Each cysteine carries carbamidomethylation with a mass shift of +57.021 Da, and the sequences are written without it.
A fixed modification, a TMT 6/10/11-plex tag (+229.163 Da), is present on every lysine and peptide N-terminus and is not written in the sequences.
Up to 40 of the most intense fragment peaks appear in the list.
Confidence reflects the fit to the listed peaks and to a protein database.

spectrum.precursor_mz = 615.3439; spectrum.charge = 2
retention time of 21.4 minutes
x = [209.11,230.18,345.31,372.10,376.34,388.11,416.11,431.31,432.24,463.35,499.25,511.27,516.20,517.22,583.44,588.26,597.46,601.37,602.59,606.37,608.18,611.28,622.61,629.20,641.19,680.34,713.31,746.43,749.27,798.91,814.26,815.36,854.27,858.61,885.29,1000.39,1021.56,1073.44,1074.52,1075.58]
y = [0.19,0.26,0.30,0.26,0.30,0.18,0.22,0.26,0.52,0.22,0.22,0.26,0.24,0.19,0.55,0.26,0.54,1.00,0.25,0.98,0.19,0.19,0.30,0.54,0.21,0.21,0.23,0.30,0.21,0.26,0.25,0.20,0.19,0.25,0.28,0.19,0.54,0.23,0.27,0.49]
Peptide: DATYSSK (prob. 99%)
Modifications: only the fixed ones; Elemental formula: C48[13C]8H90N10[15N]2O18; Theoretical neutral mass: 1228.6705 Da; Backbone bonds with an ion: 6 of 6; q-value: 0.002; Protein match: Dickkopf-related protein 2 (DKK2, Q9UBU2); Location: 244-250; Organism: Homo sapiens; Neutral mass: 1228.673 Da
Peak annotations: b1 345.31 | y1 376.34 | a2 388.11 | b2 416.11 | y2 463.35 | b3-H2O 499.25 | precursor-H2O^2+ 606.37 | b4 680.34 | y4 713.31 | b5-H2O 749.27 | y5 814.26 | b6 854.27 | y6 885.29

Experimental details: The sample derives from Homo sapiens. Brain capillaries lysed in DDM buffer, sonicated, reduced/alkylated, TCA-precipitated, LysC/trypsin digested, TMT 10-plex labelled, pooled, high-pH reversed-phase fractionated into 8 fractions; LC-MS2/MS3 on Orbitrap Fusion. The protease used was trypsin. Mass spectrometer: Orbitrap Fusion. Fragmentation method: CID. Expect fragment mass errors of up to 0.5 m/z.